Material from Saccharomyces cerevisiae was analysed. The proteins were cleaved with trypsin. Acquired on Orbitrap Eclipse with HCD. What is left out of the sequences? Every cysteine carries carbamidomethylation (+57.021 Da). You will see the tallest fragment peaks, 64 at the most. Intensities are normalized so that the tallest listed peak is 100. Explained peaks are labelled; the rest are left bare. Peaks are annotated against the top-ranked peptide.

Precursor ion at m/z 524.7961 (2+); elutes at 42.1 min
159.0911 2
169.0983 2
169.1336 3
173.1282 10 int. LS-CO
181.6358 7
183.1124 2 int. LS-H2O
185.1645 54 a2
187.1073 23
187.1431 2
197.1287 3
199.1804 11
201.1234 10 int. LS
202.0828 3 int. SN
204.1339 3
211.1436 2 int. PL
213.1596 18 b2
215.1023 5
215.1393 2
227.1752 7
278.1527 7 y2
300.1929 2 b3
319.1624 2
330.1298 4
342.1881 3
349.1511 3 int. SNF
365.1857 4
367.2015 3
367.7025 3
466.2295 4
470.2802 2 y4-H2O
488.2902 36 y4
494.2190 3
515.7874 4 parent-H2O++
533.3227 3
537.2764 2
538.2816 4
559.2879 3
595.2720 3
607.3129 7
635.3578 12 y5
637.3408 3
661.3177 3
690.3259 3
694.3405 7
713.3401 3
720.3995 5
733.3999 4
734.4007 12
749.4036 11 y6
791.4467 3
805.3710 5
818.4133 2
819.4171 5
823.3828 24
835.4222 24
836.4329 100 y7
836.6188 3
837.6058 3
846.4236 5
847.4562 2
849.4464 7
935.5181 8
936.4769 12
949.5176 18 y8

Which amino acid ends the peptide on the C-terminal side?
K, lysine.

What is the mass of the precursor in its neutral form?
The expression (m/z − 1.00728) × 2 evaluates to 1047.578 Da.

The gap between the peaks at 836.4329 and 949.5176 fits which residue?
They sit 113.0847 apart, and that matches leucine or isoleucine (L/I) (residue mass 113.0841).

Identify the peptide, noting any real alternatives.
1. VLSNFPLMK [very strong, 99%]

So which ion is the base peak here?
At m/z 836.4329: y7, corresponding to the last 7 residues (SNFPLMK), charge 1+.

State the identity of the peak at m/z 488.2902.
m/z 488.2902 is y4: the last 4 residues (PLMK), charge 1+.

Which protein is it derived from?
Restriction of telomere capping protein 5 (RTC5, Q12108), residues 88 to 96.